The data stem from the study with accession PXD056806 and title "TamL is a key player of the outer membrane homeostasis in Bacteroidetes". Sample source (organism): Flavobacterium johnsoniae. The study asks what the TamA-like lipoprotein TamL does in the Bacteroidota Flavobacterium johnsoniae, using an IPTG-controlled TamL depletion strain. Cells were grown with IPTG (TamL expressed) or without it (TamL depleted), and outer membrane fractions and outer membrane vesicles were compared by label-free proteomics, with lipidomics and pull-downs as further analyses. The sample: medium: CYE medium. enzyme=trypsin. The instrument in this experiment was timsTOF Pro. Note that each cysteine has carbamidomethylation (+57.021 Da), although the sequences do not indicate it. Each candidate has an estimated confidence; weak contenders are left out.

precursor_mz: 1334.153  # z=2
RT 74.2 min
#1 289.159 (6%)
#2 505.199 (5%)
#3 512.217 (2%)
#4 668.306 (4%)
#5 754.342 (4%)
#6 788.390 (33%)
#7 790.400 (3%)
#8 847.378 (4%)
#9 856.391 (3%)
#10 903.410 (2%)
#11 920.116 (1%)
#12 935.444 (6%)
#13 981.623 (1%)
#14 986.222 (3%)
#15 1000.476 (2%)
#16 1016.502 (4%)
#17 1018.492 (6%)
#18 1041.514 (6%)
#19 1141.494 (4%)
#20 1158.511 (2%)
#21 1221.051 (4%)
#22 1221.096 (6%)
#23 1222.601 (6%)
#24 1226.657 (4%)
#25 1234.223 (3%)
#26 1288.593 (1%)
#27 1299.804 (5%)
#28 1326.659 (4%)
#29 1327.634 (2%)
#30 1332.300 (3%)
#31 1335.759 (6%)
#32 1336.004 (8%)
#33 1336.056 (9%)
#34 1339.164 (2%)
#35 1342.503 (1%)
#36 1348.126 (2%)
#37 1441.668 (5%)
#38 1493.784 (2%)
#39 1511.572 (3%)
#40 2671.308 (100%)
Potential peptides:
#1 IDIDEFNNTIEHPILDPSVTDNR - probable, 90%
Chemical formula: C115H179N31O42
Calculated monoisotopic mass: 2666.2824 Da
Share of listed intensity explained: 24%
Precursor neutral mass: 2666.291 Da
Order not shown by the fragments: I1-E5, F6-N7, N8-H12, P13-I14, P17-D21, N22-R23
Fragment ions:
289.159	y2
788.390	y7
847.378	b7
903.410	y8
1016.502	y9
1041.514	y18++
1158.511	b10-NH3
1226.657	y11
1441.668	b12